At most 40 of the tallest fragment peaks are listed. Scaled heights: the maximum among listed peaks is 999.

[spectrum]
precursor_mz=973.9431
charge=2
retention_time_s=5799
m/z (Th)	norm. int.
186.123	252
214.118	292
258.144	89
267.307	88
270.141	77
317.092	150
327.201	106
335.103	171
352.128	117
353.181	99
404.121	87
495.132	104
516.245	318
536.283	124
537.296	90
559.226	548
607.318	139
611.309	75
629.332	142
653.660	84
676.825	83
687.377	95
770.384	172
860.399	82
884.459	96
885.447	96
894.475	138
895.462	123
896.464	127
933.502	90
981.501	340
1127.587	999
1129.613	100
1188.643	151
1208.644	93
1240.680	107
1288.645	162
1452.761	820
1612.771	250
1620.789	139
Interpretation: SSC(+57.02)C(+57.02)PDLPFIYAFGGQK
Match probability: 90%
PTMs: carbamidomethylation on C3 and carbamidomethylation on C4 | Mass error: +0.7 ppm | Bonds covered: 7 of 16 | Protein match: Periodic tryptophan protein 1 homolog (PWP1, Q13610) | Protein's organism: Homo sapiens
Peaks accounted for:
258.144,y(2)-NH3
317.092,b(3)-H2O
335.103,b(3)
495.132,b(4)
536.283,y(5)
607.318,y(6)
770.384,y(7)
1127.587,y(10)
1240.680,y(11)
1452.761,y(13)
1612.771,y(14)

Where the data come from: Species sampled: Homo sapiens. Urea lysis, TCEP/iodoacetamide, Lys-C then trypsin digestion, C18 desalting, hSAX fractionation pooled into 4 fractions; nanoLC C18 50 cm, 220 min gradient, Q Exactive Top10 HCD, label-free quantification. Sample conditions: strain: NB4; material: cells; medium: RPMI-1640; method: label-free nanoLC-MS/MS, Q Exactive, Top10 HCD. Fragmentation type: HCD.